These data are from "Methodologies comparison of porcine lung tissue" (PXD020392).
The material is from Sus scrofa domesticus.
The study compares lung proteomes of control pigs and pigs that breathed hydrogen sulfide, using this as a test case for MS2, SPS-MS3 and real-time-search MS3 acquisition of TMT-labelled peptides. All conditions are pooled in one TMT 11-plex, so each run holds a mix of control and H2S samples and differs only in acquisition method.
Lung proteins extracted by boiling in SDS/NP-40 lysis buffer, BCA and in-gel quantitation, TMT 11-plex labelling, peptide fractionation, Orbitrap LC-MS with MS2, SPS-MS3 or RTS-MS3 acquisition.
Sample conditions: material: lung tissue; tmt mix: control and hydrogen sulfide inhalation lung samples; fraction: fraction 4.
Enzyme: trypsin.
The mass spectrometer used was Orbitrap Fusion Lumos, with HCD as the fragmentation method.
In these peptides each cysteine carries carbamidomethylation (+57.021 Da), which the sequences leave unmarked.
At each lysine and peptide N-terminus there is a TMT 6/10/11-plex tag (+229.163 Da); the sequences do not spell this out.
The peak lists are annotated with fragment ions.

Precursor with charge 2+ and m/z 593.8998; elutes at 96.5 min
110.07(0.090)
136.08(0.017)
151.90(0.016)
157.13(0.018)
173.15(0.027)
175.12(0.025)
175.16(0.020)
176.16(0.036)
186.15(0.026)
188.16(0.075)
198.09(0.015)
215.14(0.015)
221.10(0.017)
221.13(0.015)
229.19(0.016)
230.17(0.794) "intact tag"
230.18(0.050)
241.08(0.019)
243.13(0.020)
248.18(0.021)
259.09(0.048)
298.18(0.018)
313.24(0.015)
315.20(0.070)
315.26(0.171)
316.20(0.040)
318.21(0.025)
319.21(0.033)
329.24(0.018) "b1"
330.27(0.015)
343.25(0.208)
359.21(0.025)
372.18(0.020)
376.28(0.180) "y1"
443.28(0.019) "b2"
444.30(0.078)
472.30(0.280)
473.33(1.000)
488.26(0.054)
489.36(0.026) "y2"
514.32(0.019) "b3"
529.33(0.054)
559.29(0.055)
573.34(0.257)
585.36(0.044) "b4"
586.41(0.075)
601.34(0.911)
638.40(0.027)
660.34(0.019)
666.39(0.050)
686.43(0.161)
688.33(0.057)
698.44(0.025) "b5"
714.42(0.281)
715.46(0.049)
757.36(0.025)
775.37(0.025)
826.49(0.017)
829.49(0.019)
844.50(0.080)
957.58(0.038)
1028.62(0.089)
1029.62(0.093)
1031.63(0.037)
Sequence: VNAAILK [0.70]
Observed mass: 1185.785 Da